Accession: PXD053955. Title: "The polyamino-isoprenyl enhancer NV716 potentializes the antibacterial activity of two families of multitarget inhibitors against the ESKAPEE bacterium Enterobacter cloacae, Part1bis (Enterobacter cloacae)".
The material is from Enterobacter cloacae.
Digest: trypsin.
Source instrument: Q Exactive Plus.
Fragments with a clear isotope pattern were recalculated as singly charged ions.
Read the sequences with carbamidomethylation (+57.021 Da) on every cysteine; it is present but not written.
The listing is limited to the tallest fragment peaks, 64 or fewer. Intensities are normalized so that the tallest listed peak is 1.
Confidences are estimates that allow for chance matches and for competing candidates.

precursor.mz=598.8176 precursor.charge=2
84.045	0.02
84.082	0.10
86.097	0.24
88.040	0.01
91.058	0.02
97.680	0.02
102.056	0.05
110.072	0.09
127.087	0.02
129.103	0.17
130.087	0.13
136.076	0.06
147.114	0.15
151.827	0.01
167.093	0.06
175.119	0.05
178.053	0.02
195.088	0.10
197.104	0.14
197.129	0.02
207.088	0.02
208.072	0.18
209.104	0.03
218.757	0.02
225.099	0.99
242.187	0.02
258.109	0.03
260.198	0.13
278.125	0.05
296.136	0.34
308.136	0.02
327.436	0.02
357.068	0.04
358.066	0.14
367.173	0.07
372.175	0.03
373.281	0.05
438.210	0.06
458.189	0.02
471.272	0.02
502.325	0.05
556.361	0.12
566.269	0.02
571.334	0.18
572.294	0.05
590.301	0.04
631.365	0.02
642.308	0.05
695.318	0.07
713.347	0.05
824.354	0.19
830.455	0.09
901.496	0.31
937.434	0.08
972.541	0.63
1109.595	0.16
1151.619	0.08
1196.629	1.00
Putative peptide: SHAAAQEEILK
Match probability: 0.99
Theoretical neutral mass: 1195.6197 Da
Protein match: RNA polymerase sigma factor RpoD (rpoD, A0AB37VFH4)
Position in protein: 243-253
Organism: Enterobacter cloacae
Measured neutral mass: 1195.621 Da
Order not shown by the fragments: none
Matched peaks: y1 (147.114), y2 (260.198), y3 (373.281), y4 (502.325), y5 (631.365), y7 (830.455), y8 (901.496), y9 (972.541), y10 (1109.595), b2 (225.099), b3 (296.136), b4 (367.173), b5 (438.210), b6 (566.269), b7 (695.318), b8 (824.354), b9 (937.434), y1-H2O (129.103), y1-NH3 (130.087), y2-H2O (242.187), b2-H2O (207.088), b3-H2O (278.125), a2 (197.104), prec-NH3^2 (590.301), prec (1196.629), int HA (209.104), int QE (258.109), int EEI (372.175), int AQEE (458.189), imm(E-H2O) (84.045), imm(K-NH3) (84.082), imm(L/I) (86.097), imm(E) (102.056), imm(H) (110.072)